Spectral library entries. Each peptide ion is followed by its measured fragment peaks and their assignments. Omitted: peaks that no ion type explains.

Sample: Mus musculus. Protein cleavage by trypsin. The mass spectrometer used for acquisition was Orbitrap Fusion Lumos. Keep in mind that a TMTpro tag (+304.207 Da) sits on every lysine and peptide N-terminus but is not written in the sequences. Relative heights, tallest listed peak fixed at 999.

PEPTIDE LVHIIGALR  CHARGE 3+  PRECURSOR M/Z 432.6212
mz:110.071 | rel:921 | ion:immonium H,
mz:112.087 | rel:13 | ion:immonium R-NH3,
mz:158.092 | rel:71 | ion:y1-NH3,
mz:171.113 | rel:24 | ion:internal IG,
mz:175.119 | rel:215 | ion:y1,
mz:185.128 | rel:11 | ion:internal AL,
mz:223.155 | rel:75 | ion:internal HI-CO,
mz:237.134 | rel:24 | ion:internal VH,
mz:242.150 | rel:106 | ion:internal IGA,
mz:251.150 | rel:35 | ion:internal HI,
mz:271.176 | rel:96 | ion:y2-NH3,
mz:284.197 | rel:23 | ion:internal IIG,
mz:288.203 | rel:23 | ion:y2,
mz:342.213 | rel:30 | ion:y3-NH3,
mz:350.218 | rel:17 | ion:internal VHI,
mz:355.234 | rel:32 | ion:internal IIGA,
mz:359.240 | rel:20 | ion:y3,
mz:390.304 | rel:118 | ion:a1,
mz:399.235 | rel:64 | ion:y4-NH3,
mz:416.262 | rel:319 | ion:y4,
mz:418.298 | rel:674 | ion:b1,
mz:469.310 | rel:12 | ion:b6²⁺,
mz:489.371 | rel:86 | ion:a2,
mz:512.319 | rel:50 | ion:y5-NH3,
mz:517.366 | rel:999 | ion:b2,
mz:529.345 | rel:578 | ion:y5,
mz:626.430 | rel:69 | ion:a3,
mz:642.428 | rel:319 | ion:y6,
mz:654.425 | rel:333 | ion:b3,
mz:762.460 | rel:10 | ion:y7-NH3,
mz:767.510 | rel:21 | ion:b4,
mz:779.488 | rel:110 | ion:y7,
mz:878.554 | rel:42 | ion:y8
Confidence: secure

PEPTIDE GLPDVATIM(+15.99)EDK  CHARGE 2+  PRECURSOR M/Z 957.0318
mz:305.214 | rel:332 | ion:intact tag,
mz:312.155 | rel:68 | ion:internal PDV,
mz:362.236 | rel:679 | ion:b1,
mz:383.192 | rel:73 | ion:internal PDVA,
mz:447.325 | rel:478 | ion:a2,
mz:451.319 | rel:691 | ion:y1,
mz:475.320 | rel:999 | ion:b2,
mz:566.346 | rel:221 | ion:y2,
mz:677.378 | rel:72 | ion:y3-H2O,
mz:687.399 | rel:724 | ion:b4,
mz:695.388 | rel:286 | ion:y3,
mz:758.472 | rel:116 | ion:a5,
mz:778.426 | rel:426 | ion:y4-CH4SO,
mz:786.467 | rel:266 | ion:b5,
mz:842.424 | rel:139 | ion:y4,
mz:857.504 | rel:273 | ion:b6,
mz:891.509 | rel:125 | ion:y5-CH4SO,
mz:940.540 | rel:118 | ion:b7-H2O,
mz:992.555 | rel:205 | ion:y6-CH4SO,
mz:1043.639 | rel:145 | ion:a8,
mz:1053.624 | rel:140 | ion:b8-H2O,
mz:1056.553 | rel:91 | ion:y6,
mz:1063.593 | rel:201 | ion:y7-CH4SO,
mz:1071.635 | rel:127 | ion:b8,
mz:1127.594 | rel:76 | ion:y7,
mz:1154.674 | rel:49 | ion:b9-CH4SO,
mz:1162.661 | rel:154 | ion:y8-CH4SO,
mz:1226.654 | rel:55 | ion:y8,
mz:1283.715 | rel:48 | ion:b10-CH4SO,
mz:1374.742 | rel:324 | ion:y10-CH4SO,
mz:1398.735 | rel:91 | ion:b11-CH4SO,
mz:1438.739 | rel:124 | ion:y10
Confidence: secure

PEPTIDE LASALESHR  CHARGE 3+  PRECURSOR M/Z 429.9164
mz:110.071 | rel:360 | ion:immonium H,
mz:158.092 | rel:123 | ion:y1-NH3,
mz:175.119 | rel:789 | ion:y1,
mz:225.098 | rel:162 | ion:internal SH,
mz:255.624 | rel:73 | ion:y4-H2O²⁺,
mz:295.151 | rel:117 | ion:y2-NH3,
mz:305.214 | rel:591 | ion:intact tag,
mz:312.178 | rel:87 | ion:y2,
mz:382.182 | rel:83 | ion:y3-NH3,
mz:390.304 | rel:223 | ion:a1,
mz:399.210 | rel:629 | ion:y3,
mz:418.298 | rel:999 | ion:b1,
mz:489.336 | rel:660 | ion:b2,
mz:510.242 | rel:181 | ion:y4-H2O,
mz:528.252 | rel:986 | ion:y4,
mz:548.373 | rel:175 | ion:a3,
mz:558.357 | rel:606 | ion:b3-H2O,
mz:576.367 | rel:710 | ion:b3,
mz:619.410 | rel:125 | ion:a4,
mz:629.394 | rel:268 | ion:b4-H2O,
mz:641.336 | rel:485 | ion:y5,
mz:647.405 | rel:474 | ion:b4,
mz:712.373 | rel:143 | ion:y6,
mz:799.407 | rel:73 | ion:y7
Confidence: secure

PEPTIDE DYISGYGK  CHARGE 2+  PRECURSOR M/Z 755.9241
mz:305.214 | rel:509 | ion:intact tag,
mz:420.241 | rel:999 | ion:b1,
mz:451.319 | rel:572 | ion:y1,
mz:508.340 | rel:634 | ion:y2,
mz:555.309 | rel:285 | ion:a2,
mz:583.303 | rel:742 | ion:b2,
mz:668.393 | rel:135 | ion:a3,
mz:671.402 | rel:174 | ion:y3,
mz:696.387 | rel:532 | ion:b3,
mz:728.424 | rel:373 | ion:y4,
mz:783.419 | rel:243 | ion:b4,
mz:815.455 | rel:656 | ion:y5,
mz:840.440 | rel:327 | ion:b5,
mz:928.538 | rel:158 | ion:y6,
mz:975.508 | rel:251 | ion:a6,
mz:1003.501 | rel:260 | ion:b6,
mz:1060.524 | rel:133 | ion:b7,
mz:1091.602 | rel:212 | ion:y7
Confidence: secure

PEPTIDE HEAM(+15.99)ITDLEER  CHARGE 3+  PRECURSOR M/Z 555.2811
mz:110.071 | rel:73 | ion:immonium H,
mz:158.092 | rel:47 | ion:y1-NH3,
mz:175.119 | rel:234 | ion:y1,
mz:217.081 | rel:24 | ion:internal TD,
mz:219.080 | rel:23 | ion:internal AM(+15.99),
mz:243.134 | rel:24 | ion:internal LE,
mz:287.135 | rel:54 | ion:y2-NH3,
mz:304.161 | rel:294 | ion:y2,
mz:305.214 | rel:71 | ion:intact tag,
mz:330.112 | rel:27 | ion:internal EAM(+15.99)-H2O,
mz:330.166 | rel:41 | ion:internal ITD,
mz:348.122 | rel:21 | ion:internal EAM(+15.99),
mz:414.278 | rel:367 | ion:a1,
mz:416.177 | rel:25 | ion:y3-NH3,
mz:433.204 | rel:57 | ion:y3,
mz:442.273 | rel:832 | ion:b1,
mz:529.261 | rel:21 | ion:y4-NH3,
mz:543.320 | rel:190 | ion:a2,
mz:546.288 | rel:460 | ion:y4,
mz:571.315 | rel:870 | ion:b2,
mz:614.358 | rel:93 | ion:a3,
mz:624.342 | rel:79 | ion:b3-H2O,
mz:642.352 | rel:999 | ion:b3,
mz:644.289 | rel:25 | ion:y5-NH3,
mz:661.315 | rel:257 | ion:y5,
mz:725.390 | rel:283 | ion:b4-CH4SO,
mz:744.350 | rel:40 | ion:y6-H2O,
mz:762.361 | rel:659 | ion:y6,
mz:771.378 | rel:44 | ion:b4-H2O,
mz:789.387 | rel:532 | ion:b4,
mz:875.445 | rel:342 | ion:y7,
mz:958.482 | rel:201 | ion:y8-CH4SO,
mz:1022.480 | rel:33 | ion:y8,
mz:1029.519 | rel:99 | ion:y9-CH4SO,
mz:1054.547 | rel:51 | ion:b7-CH4SO,
mz:1100.536 | rel:20 | ion:b7-H2O,
mz:1118.545 | rel:43 | ion:b7,
mz:1158.560 | rel:54 | ion:y10-CH4SO
Confidence: secure

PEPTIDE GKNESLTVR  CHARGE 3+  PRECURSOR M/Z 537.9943
mz:158.092 | rel:164 | ion:y1-NH3,
mz:175.119 | rel:999 | ion:y1,
mz:257.161 | rel:88 | ion:y2-NH3,
mz:274.187 | rel:100 | ion:y2,
mz:305.214 | rel:150 | ion:intact tag,
mz:358.209 | rel:56 | ion:y3-NH3,
mz:362.236 | rel:66 | ion:b1,
mz:397.772 | rel:65 | ion:b2²⁺,
mz:488.319 | rel:80 | ion:y4,
mz:575.351 | rel:459 | ion:y5,
mz:801.411 | rel:66 | ion:y7-NH3,
mz:818.435 | rel:127 | ion:y7,
mz:908.581 | rel:103 | ion:b3,
mz:1037.623 | rel:324 | ion:b4,
mz:1106.645 | rel:98 | ion:b5-H2O,
mz:1124.655 | rel:464 | ion:b5,
mz:1209.746 | rel:112 | ion:a6,
mz:1219.732 | rel:113 | ion:b6-H2O,
mz:1237.739 | rel:290 | ion:b6,
mz:1320.776 | rel:302 | ion:b7-H2O,
mz:1338.788 | rel:391 | ion:b7
Confidence: secure